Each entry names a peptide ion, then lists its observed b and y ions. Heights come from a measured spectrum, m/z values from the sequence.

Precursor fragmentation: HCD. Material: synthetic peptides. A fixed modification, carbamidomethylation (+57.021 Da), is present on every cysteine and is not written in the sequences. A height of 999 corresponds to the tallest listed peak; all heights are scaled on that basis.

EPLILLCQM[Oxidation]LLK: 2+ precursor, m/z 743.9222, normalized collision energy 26
147.11 283 y1
227.10 58 b2
260.20 145 y2
340.19 202 b3
373.28 73 y3
453.27 239 b4
517.79 73 y8++
520.32 73 y4
566.35 167 b5
574.33 70 y9++
648.37 140 y5
679.40 79 y11++
808.41 615 y6
839.47 33 b7
921.49 957 y7
1034.57 999 y8
1147.66 275 y9
1260.74 61 y10

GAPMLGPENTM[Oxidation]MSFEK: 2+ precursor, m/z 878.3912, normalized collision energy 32
147.11 114 y1
226.12 465 b3
276.16 86 y2
357.16 287 b4
423.22 80 y3
470.24 188 b5
510.26 191 y4
527.26 103 b6
615.26 224 y10++
641.30 161 y5
643.77 112 y11++
700.32 106 y12++
788.33 101 y6
814.36 352 y14++
889.38 110 y7
1003.42 147 y8
1132.46 49 y9
1229.52 545 y10
1286.54 999 y11
1399.62 268 y12
1530.66 50 y13

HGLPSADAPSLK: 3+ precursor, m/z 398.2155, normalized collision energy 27
147.11 687 y1
195.09 196 b2
222.64 299 y4++
260.20 231 y2
308.17 934 b3
347.23 111 y3
444.28 999 y4
492.26 444 b5
515.32 498 y5
563.29 159 b6
630.35 628 y6
678.32 344 b7
701.38 181 y7

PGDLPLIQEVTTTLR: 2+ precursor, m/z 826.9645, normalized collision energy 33
175.12 113 y1
270.11 833 b3
383.19 350 b4
480.25 141 b5
591.35 68 y5
593.33 121 b6
635.87 200 y11++
690.41 103 y6
692.41 76 y12++
706.41 75 b7
819.46 157 y7
947.52 456 y8
1060.60 275 y9
1163.63 211 b11
1173.68 140 y10
1270.74 999 y11